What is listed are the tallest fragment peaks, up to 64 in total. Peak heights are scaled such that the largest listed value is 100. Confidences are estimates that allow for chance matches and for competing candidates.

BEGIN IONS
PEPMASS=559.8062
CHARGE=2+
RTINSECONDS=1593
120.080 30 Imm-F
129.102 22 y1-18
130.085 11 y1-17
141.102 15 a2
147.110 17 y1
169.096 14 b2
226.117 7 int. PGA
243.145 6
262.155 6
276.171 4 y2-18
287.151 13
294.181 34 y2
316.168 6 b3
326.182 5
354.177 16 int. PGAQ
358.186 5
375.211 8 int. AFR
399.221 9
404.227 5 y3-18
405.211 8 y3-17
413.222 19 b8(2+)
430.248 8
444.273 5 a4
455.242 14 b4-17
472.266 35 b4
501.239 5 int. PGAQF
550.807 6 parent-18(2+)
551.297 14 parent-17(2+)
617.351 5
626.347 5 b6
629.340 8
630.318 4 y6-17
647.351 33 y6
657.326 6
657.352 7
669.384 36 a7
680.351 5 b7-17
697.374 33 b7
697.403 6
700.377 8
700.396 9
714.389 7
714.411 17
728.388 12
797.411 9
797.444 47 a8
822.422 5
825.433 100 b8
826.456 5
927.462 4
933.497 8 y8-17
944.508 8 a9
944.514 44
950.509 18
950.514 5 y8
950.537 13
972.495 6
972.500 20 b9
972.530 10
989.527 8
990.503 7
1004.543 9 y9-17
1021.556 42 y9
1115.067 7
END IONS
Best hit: PAFRPGAQFK - 99%
Modifications: none
Formula: C53H79N15O12
Calculated mass: 1117.6033 Da
Precursor mass error: -4.8 ppm
Intensity explained: 70%
Measured neutral mass: 1117.598 Da
Cleavage: one end was not made by the enzyme
Order not fixed by the main ion series: P5-G6

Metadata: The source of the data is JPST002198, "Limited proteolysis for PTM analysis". A mycobacterial DNA-binding protein with a long lysine-rich intrinsically disordered region was analysed for post-translational modifications by limited trypsin proteolysis. The native mycobacterial protein was compared with a recombinant version expressed in E. coli, which lacked the lysine methylation. The protease used was trypsin. Measurements were performed with TripleTOF 5600 as the instrument.